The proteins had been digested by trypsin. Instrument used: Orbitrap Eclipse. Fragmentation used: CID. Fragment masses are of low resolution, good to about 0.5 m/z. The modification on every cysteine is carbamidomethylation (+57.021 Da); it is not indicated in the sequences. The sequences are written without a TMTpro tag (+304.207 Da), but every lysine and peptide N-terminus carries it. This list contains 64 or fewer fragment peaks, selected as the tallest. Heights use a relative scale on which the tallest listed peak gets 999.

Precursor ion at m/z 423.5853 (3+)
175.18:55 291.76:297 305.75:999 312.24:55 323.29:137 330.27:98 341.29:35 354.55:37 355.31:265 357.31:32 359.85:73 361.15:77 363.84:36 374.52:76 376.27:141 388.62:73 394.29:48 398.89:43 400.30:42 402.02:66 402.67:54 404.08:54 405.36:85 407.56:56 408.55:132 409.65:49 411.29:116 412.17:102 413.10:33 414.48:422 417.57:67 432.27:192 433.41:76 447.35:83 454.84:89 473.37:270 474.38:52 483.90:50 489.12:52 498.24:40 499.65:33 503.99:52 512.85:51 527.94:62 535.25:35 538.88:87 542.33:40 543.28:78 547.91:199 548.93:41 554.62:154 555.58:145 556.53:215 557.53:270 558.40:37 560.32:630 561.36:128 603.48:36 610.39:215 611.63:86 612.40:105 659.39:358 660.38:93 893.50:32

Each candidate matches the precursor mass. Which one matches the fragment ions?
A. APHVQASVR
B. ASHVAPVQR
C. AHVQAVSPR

A
Tally of matched b and y ions: 17 for A, 9 for B and 8 for C.

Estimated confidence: confident
Matched peaks: 305.75 (b3++), 560.32 (y5+), 659.39 (y6+), 473.37 (b2+), 355.31 (b4++), 610.39 (b3+), 547.91 (b8++), 432.27 (y4+), 376.27 (b1+), 561.36 (y5+ M+1), 330.27 (y6++), 660.38 (y6+ M+1), 454.84 (b6++), 538.88 (b8-H2O++), 447.35 (y8++), 543.28 (y5-NH3+), 361.15 (y3+), 433.41 (y4+ M+1), 175.18 (y1+), 474.38 (b2+ M+1), 398.89 (y7++), 542.33 (y5-H2O+), 893.50 (y8+)